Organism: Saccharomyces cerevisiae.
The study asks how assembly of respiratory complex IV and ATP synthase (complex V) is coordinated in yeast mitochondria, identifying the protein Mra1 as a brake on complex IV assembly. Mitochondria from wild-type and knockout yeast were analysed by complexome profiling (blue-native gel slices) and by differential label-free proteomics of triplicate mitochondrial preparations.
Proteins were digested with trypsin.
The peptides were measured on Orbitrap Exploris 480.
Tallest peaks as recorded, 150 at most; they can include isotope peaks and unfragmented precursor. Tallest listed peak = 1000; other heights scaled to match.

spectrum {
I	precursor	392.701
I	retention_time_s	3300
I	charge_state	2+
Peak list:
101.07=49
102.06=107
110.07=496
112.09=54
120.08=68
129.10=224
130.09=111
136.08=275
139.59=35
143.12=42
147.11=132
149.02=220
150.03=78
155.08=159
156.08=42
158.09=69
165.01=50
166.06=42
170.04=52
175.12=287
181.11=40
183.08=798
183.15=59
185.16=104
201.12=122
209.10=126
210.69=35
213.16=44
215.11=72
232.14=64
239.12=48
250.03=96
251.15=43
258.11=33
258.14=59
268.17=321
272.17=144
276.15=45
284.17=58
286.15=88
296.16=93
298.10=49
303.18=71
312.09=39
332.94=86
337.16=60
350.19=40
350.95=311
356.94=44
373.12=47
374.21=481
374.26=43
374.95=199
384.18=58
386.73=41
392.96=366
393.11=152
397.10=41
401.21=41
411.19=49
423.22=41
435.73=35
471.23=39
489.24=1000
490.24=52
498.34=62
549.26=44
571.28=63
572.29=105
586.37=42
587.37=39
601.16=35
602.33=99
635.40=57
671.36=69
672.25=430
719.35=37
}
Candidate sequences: {"[Formyl]-GPIDAAGR": "highly likely, 85%", "something unlisted": "less likely, 15%"}
Modifications: formylation on the N-terminus | Chemical formula: C32H53N11O12 | Share of listed intensity explained: 41% | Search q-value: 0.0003 | Species: Saccharomyces cerevisiae
Fragment ions: 175.12: y1 | 232.14: y2 | 303.18: y3 | 374.21: y4 | 489.24: y5 | 602.33: y6 | 350.19: y7++ | 183.08: b2 | 296.16: b3 | 411.19: b4 | 158.09: y1-NH3 | 215.11: y2-NH3 | 286.15: y3-NH3 | 471.23: y5-H2O | 155.08: a2 | 268.17: a3 | 384.18: prec-NH3++ | 258.11: int. DAA | 112.09: R-NH3 immonium | 490.24: y5 M+1